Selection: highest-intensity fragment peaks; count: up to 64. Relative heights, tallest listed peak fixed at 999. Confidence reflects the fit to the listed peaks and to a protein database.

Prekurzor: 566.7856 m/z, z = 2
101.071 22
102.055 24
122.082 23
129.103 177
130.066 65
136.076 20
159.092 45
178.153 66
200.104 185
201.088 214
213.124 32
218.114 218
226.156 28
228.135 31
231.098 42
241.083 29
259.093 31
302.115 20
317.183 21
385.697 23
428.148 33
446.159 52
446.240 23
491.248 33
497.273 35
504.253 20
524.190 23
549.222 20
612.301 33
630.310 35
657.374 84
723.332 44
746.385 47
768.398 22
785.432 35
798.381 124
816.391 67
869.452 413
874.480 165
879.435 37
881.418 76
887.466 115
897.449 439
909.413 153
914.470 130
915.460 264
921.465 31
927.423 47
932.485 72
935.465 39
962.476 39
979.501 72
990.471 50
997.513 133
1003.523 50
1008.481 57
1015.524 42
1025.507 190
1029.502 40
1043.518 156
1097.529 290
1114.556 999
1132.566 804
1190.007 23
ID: EEKKDWVQA (secure, 99%)
Monoisotopic mass: 1131.5560 Da
Mass error: +0.5 ppm
Share of listed intensity explained: 49%
Protein's organism: Homo sapiens
Observed mass: 1131.557 Da
Matched peaks:
101.071 22 "imm Q"
102.055 24 "a1"
122.082 23 "?"
129.103 177 "?"
130.066 65 "?"
136.076 20 "?"
159.092 45 "imm W"
178.153 66 "?"
200.104 185 "y2-H2O"
201.088 214 "y2-NH3"
213.124 32 "?"
218.114 218 "y2"
226.156 28 "?"
228.135 31 "?"
231.098 42 "a2"
241.083 29 "b2-H2O"
259.093 31 "b2"
302.115 20 "?"
317.183 21 "y3"
385.697 23 "?"
428.148 33 "?"
446.159 52 "?"
446.240 23 "?"
491.248 33 "?"
497.273 35 "b4-H2O"
504.253 20 "?"
524.190 23 "?"
549.222 20 "?"
612.301 33 "b5-H2O"
630.310 35 "b5"
657.374 84 "?"
723.332 44 "?"
746.385 47 "y6"
768.398 22 "?"
785.432 35 "?"
798.381 124 "b6-H2O"
816.391 67 "b6"
869.452 413 "?"
874.480 165 "y7"
879.435 37 "?"
881.418 76 "?"
887.466 115 "a7"
897.449 439 "b7-H2O"
909.413 153 "?"
914.470 130 "?"
915.460 264 "b7"
921.465 31 "?"
927.423 47 "?"
932.485 72 "?"
935.465 39 "?"
962.476 39 "?"
979.501 72 "?"
990.471 50 "?"
997.513 133 "?"
1003.523 50 "y8"
1008.481 57 "?"
1015.524 42 "a8"
1025.507 190 "b8-H2O"
1029.502 40 "?"
1043.518 156 "b8"
1097.529 290 "?"
1114.556 999 "?"
1132.566 804 "p"
1190.007 23 "?"

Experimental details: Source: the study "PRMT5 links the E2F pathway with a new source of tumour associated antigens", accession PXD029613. The sample is from Homo sapiens. HLA class I complexes immunoprecipitated with W6/32 antibody, eluted with acetic acid, peptides separated on ProSwift RP-1S into two pooled fractions (even/odd), label-free, Orbitrap Fusion Lumos. Recorded for this sample: strain: HCT116; material: colon cancer cells. The peptides were measured without protease digestion. Run on Orbitrap Fusion Lumos.